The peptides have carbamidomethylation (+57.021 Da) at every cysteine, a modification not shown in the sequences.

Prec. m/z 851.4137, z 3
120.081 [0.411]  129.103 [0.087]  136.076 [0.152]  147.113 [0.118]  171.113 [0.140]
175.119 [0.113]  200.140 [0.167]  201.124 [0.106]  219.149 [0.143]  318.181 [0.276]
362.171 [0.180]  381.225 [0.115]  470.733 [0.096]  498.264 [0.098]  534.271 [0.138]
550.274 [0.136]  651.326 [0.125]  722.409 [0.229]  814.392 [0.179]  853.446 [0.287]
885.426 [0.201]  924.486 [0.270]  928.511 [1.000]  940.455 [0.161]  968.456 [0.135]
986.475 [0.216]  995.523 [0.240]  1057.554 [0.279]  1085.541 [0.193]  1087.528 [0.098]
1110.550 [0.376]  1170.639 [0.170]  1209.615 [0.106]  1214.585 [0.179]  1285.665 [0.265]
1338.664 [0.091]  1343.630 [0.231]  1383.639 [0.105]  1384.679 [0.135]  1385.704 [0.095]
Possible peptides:
- [+42.0106]-GFGFVTYATVEEVDAAMNARPHK | 0.99
Modifications: acetylation on the N-terminus
Elemental formula: C114H170N30O35S
Theoretical neutral mass: 2551.2166 Da
Precursor error: +1.1 ppm
Matched intensity: 55%
Observed mass: 2551.219 Da
Assigned peaks: 120.081 imm. F, 1110.550 y10, 853.446 y7, 924.486 y8, 995.523 y9, 1343.630 b12, 722.409 y6, 986.475 b9, 885.426 b8, 1085.541 b10, 814.392 b7, 1214.585 b11, 136.076 imm. Y, 550.274 b5, 968.456 b9-H2O, 651.326 b6, 147.113 y1, 381.225 y3, 201.124 VT internal, 1209.615 y11, 498.264 y9++, 1338.664 y12, 129.103 y1-H2O

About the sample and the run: Taxonomy: Homo sapiens. Recorded for this sample: run type: fraction series; strain: HEK293; material: cells; dose: 250 µg peptide; fraction: 04. Protein digestion was performed with trypsin. Fragmentation by HCD.